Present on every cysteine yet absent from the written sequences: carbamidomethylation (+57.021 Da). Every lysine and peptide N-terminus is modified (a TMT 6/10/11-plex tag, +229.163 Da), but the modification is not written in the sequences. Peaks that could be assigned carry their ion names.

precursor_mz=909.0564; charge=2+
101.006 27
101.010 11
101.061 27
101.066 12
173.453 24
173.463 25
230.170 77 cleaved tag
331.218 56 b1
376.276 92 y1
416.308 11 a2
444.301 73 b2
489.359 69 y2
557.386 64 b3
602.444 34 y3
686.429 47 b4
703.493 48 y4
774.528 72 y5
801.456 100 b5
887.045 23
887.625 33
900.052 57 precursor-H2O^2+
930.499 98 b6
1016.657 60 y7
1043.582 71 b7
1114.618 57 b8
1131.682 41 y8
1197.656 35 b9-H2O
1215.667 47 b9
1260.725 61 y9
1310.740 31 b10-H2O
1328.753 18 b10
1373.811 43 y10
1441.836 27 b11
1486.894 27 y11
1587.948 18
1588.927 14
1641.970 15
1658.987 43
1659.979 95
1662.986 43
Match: TLIEDEIATILK
How sure: very high, 99%
Formula: C77[13C]8H147N15[15N]2O25
Monoisotopic mass: 1816.0963 Da
Matched intensity: 78%
Taxon: Homo sapiens
Observed mass: 1816.098 Da
Order not shown by the fragments: none

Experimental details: The sample was obtained from Homo sapiens. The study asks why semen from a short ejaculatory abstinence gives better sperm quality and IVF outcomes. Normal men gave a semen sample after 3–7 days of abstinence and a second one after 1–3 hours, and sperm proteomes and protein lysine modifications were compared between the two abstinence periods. Experimental condition: material: sperm from semen; clinical group: normal. Enzyme used for proteolysis: trypsin. The instrument was Orbitrap Fusion, and the fragmentation method was HCD.